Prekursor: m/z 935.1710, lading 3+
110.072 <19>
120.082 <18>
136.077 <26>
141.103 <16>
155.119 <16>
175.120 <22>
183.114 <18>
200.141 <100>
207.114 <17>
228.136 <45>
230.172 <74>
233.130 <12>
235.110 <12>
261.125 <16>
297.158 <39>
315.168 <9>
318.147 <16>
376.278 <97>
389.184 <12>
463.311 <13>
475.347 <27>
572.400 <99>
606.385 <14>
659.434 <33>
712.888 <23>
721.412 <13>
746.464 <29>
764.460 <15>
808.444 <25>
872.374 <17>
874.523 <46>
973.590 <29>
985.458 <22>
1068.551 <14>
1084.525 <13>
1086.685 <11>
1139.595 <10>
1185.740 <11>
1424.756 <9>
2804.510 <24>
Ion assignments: {"110.072": "Imm-H", "120.082": "Imm-F", "136.077": "Imm-Y", "200.141": "a2", "207.114": "int SF-CO", "228.136": "b2", "230.172": "cleaved tag", "233.130": "int PY-CO", "235.110": "int SF", "261.125": "int PY", "297.158": "b3-H2O", "315.168": "b3", "376.278": "y1", "475.347": "y2", "572.400": "y3", "659.434": "y4", "746.464": "y5", "874.523": "y7", "973.590": "y8", "1086.685": "y9", "1185.740": "y10"}
Leading candidate: NISFTAPYMTNHQIVIVGASSPVK[+229.1629]
P(correct): 90%
Calculated monoisotopic mass: 2802.4941 Da; Precursor error: -1.1 ppm; Bond coverage: 11 of 23; Source protein: ABC-type transporter, periplasmic component: PAAT family (H16_A3310, Q0K6J2); Position in protein: 110-133

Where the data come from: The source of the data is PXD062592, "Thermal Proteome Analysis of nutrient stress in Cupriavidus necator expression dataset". Sample from Cupriavidus necator H16. Conditions of this sample: strain: H16; material: cells. Protein digestion was performed with trypsin. The experiment used Q Exactive as its mass spectrometer. Multiply charged fragments may be listed at their singly charged m/z, since the data were charge-deconvoluted.